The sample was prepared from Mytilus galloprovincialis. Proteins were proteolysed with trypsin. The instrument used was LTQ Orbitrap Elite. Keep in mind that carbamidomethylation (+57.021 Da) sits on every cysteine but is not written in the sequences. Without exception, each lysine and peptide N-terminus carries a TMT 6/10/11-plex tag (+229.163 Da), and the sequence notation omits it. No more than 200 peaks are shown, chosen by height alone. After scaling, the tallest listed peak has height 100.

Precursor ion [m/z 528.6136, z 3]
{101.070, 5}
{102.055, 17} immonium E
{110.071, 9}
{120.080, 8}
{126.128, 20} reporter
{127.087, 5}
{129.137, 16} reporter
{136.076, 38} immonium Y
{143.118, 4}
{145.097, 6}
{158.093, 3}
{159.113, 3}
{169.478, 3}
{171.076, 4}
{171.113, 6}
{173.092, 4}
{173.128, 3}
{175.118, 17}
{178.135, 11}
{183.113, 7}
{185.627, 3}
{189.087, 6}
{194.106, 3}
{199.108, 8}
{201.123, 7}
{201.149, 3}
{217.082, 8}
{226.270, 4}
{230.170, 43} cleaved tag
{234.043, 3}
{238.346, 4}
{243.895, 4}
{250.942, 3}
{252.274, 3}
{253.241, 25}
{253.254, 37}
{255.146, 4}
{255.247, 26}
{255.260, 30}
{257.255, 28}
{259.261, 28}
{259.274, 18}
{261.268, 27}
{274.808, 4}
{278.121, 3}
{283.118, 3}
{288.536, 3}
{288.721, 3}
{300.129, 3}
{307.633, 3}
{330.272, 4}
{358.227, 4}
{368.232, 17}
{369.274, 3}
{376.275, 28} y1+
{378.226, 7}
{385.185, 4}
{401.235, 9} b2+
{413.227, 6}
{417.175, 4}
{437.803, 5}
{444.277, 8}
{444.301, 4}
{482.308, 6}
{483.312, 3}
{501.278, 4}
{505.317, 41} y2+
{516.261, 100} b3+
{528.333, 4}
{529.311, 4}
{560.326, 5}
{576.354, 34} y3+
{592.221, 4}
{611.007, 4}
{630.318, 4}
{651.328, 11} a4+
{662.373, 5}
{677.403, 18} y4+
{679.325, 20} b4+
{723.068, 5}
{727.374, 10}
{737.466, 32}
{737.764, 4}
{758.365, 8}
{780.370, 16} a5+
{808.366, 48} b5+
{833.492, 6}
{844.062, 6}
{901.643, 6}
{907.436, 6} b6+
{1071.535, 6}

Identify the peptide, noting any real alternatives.
GNDYEVTAEK (0.99)

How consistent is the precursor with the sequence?
The calculated m/z is 528.6154, so the error is -3.5 ppm.

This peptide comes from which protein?
Uncharacterized protein (MGAL_10B001073, A0A8B6H6F6), residues 896 to 905 (other genes whose proteins hold it: 1).